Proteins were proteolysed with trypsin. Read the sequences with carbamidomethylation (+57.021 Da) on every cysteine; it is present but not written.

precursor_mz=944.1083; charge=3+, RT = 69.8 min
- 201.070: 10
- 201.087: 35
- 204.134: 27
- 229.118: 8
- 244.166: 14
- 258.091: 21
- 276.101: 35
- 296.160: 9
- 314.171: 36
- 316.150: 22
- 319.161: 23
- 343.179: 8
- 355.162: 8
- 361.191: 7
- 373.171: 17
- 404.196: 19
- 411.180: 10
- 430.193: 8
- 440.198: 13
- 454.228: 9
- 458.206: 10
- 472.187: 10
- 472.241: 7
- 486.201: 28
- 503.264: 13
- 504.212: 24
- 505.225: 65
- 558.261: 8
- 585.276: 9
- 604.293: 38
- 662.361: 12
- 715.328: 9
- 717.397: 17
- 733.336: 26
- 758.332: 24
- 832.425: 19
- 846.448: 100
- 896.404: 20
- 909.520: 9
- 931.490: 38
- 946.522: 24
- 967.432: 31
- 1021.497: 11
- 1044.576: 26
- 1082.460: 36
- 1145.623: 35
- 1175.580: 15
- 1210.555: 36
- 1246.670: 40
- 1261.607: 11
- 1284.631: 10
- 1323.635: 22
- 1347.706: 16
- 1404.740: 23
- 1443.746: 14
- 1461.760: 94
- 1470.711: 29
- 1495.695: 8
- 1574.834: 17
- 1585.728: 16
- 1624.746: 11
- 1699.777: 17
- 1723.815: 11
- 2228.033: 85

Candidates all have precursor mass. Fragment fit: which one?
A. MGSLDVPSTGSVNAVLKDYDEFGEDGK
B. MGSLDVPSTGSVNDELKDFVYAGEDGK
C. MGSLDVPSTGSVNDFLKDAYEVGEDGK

The answer is C. b and y ions matched: 8 for A, 9 for B and 16 for C.

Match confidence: 99%
Matched peaks:
y2	204.13
int. LD	229.12
b3-H2O	258.09
b3	276.10
int. SLD	316.15
y3	319.16
int. GSLD	373.17
y4-H2O	430.19
b5-H2O	486.20
b5	504.21
y5	505.23
b6-H2O	585.28
y6	604.29
y7-H2O	715.33
y7	733.34
y8	896.40
y9	967.43
y10	1082.46
y11	1210.56
y12	1323.64
y13	1470.71
y14	1585.73
y15	1699.78
y21	2228.03